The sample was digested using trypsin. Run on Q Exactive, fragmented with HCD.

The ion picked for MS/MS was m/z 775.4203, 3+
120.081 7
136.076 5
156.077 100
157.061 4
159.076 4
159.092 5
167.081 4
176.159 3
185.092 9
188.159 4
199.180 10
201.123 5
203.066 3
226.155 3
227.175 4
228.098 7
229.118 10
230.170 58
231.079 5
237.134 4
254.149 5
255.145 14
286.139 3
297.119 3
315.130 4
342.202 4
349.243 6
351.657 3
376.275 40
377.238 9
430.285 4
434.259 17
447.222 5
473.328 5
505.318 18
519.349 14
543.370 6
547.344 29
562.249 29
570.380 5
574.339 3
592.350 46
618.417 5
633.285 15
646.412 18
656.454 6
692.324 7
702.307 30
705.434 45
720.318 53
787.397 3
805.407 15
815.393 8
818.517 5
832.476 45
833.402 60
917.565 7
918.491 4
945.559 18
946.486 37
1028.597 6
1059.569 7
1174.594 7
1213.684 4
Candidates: {"[TMT6plex]-GC[Carbamidomethyl]DASILLDSSGTIISEK[TMT6plex]": "almost certain"}
Mods: a TMT 6/10/11-plex tag on the N-terminus, carbamidomethylation on C2 and a TMT 6/10/11-plex tag on K18; Formula: C93[13C]8H172N22[15N]2O35S; Error: +1.9 ppm; Share of listed intensity explained: 57%; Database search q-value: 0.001; Measured neutral mass: 2323.239 Da; Residues whose order the peaks leave open: G1-C2, S10-T13
Peaks accounted for:
120.081 7 ?
136.076 5 ?
156.077 100 ?
157.061 4 ?
159.076 4 AS internal
159.092 5 ?
167.081 4 ?
176.159 3 ?
185.092 9 ?
188.159 4 ?
199.180 10 IL-CO internal
201.123 5 SI internal
203.066 3 DS internal
226.155 3 ?
227.175 4 IL internal
228.098 7 ?
229.118 10 LD internal
230.170 58 whole tag
231.079 5 ?
237.134 4 ?
254.149 5 ?
255.145 14 ?
286.139 3 ?
297.119 3 ?
315.130 4 ?
342.202 4 LLD internal
349.243 6 ?
351.657 3 ?
376.275 40 y1
377.238 9 ?
430.285 4 ?
434.259 17 ?
447.222 5 b2
473.328 5 ?
505.318 18 y2
519.349 14 ?
543.370 6 ?
547.344 29 ?
562.249 29 b3
570.380 5 ?
574.339 3 y3-H2O
592.350 46 y3
618.417 5 ?
633.285 15 b4
646.412 18 ?
656.454 6 ?
692.324 7 a5
702.307 30 b5-H2O
705.434 45 y4
720.318 53 b5
787.397 3 ?
805.407 15 a6
815.393 8 b6-H2O
818.517 5 y5
832.476 45 ?
833.402 60 b6
917.565 7 ?
918.491 4 a7
945.559 18 ?
946.486 37 b7
1028.597 6 ?
1059.569 7 b8
1174.594 7 b9
1213.684 4 ?